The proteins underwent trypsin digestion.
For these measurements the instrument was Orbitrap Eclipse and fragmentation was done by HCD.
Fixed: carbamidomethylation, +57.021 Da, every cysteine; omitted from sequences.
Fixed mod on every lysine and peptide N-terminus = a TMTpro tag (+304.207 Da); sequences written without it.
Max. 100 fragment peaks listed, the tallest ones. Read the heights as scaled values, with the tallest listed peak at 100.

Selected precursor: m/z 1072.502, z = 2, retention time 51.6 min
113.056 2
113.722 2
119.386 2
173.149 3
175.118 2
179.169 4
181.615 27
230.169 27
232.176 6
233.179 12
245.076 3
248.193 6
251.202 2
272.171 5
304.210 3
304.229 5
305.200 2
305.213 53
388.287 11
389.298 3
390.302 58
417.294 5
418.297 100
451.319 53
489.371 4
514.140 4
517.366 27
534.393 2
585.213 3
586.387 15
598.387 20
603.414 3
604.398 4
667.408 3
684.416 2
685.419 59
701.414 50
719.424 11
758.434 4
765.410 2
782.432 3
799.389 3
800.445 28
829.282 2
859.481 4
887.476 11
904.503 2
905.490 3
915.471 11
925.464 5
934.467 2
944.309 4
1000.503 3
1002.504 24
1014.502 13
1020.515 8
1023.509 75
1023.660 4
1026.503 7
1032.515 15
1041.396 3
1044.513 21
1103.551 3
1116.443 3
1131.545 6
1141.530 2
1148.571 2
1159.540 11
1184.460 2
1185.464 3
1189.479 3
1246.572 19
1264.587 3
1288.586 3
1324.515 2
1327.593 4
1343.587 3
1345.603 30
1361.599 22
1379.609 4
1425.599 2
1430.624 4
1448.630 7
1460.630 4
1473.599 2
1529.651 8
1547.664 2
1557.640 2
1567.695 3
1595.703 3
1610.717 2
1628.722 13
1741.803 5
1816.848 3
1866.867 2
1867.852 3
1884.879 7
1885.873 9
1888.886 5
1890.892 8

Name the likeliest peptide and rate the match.
IVS[+79.9663]DGEDEDDSFK
ID confidence: 99%
Next best: none close

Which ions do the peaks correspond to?
| m/z | ion |
|---|---|
| 418.30 | b1 |
| 1023.51 | parent-H3PO4²⁺ |
| 685.42 | y3 |
| 390.30 | a1 |
| 305.21 | whole tag |
| 451.32 | y1 |
| 701.41 | b4-H3PO4 |
| 1345.60 | y9 |
| 800.45 | y4 |
| 517.37 | b2 |
| 1002.50 | b7-H3PO4 |
| 1361.60 | b10-H3PO4 |
| 1044.51 | y6 |
| 598.39 | y2 |
| 1246.57 | b9-H3PO4 |
| 586.39 | b3-H3PO4 |
| 1628.72 | y12-H3PO4 |
| 1159.54 | y7 |
| 887.48 | b6-H3PO4 |
| 915.47 | y5 |
| 1529.65 | y11-H3PO4 |
| 1026.50 | y6-H2O |
| 1448.63 | b11-H3PO4 |
| 1131.55 | b8-H3PO4 |
| 489.37 | a2 |
| 1327.59 | y9-H2O |
| 758.43 | b5-H3PO4 |
| 1460.63 | y10 |
| 245.08 | int. ED |
| 782.43 | y4-H2O |
| 667.41 | y3-H2O |
| 1595.70 | b12-H3PO4 |
| 799.39 | b4 |
| 1288.59 | y8 |
| 1141.53 | y7-H2O |

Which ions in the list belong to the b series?
b1, b2 and b4.

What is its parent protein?
DNA excision repair protein ERCC-6-like (ERCC6L, Q2NKX8), residues 1026 to 1038.

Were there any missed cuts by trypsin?
None.

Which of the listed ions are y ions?
y1, y2, y3, y4, y5, y6, y7, y8, y9 and y10.